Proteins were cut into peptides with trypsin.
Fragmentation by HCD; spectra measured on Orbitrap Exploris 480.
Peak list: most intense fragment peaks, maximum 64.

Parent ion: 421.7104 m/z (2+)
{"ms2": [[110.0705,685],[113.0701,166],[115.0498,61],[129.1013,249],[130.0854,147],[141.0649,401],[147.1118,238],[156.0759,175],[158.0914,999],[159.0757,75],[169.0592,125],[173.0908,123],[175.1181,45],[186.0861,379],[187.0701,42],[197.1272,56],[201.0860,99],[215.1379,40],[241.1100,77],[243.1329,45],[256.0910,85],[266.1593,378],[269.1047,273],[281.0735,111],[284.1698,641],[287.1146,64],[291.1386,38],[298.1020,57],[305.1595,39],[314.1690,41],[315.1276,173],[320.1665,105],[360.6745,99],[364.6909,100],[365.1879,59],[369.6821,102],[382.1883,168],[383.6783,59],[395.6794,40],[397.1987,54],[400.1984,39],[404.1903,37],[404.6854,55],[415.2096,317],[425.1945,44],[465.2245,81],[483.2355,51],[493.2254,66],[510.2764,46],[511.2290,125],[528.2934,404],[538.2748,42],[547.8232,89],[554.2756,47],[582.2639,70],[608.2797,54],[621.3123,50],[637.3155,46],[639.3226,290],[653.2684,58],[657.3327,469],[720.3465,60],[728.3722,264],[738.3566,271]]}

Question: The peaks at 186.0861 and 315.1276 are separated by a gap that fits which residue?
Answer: Observed 129.0415, residue mass 129.0426, matched to glutamate (E).

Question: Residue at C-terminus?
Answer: Lysine [K].

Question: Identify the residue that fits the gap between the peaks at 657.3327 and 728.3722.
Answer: Delta = 71.0395; match: alanine (A) (residue mass 71.0371).

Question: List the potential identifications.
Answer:
#1 NAELMHK (high, 99%)

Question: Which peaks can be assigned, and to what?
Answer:
- 110.0705: H immonium
- 129.1013: y1-H2O+
- 130.0854: y1-NH3+
- 147.1118: y1+
- 158.0914: a2+
- 169.0592: b2-NH3+
- 173.0908: int AE-CO
- 186.0861: b2+
- 201.0860: int AE
- 215.1379: int EL-CO
- 241.1100: int MH-CO
- 243.1329: int EL
- 266.1593: y2-H2O+
- 269.1047: int MH
- 284.1698: y2+
- 298.1020: b3-NH3+
- 314.1690: int AEL
- 315.1276: b3+
- 320.1665: y5-H2O++
- 364.6909: y6++
- 382.1883: int LMH
- 397.1987: y3-H2O+
- 415.2096: y3+
- 511.2290: int ELMH
- 528.2934: y4+
- 639.3226: y5-H2O+
- 657.3327: y5+
- 728.3722: y6+

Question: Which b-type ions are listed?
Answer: b2 and b3.

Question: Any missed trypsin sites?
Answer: Count: 0.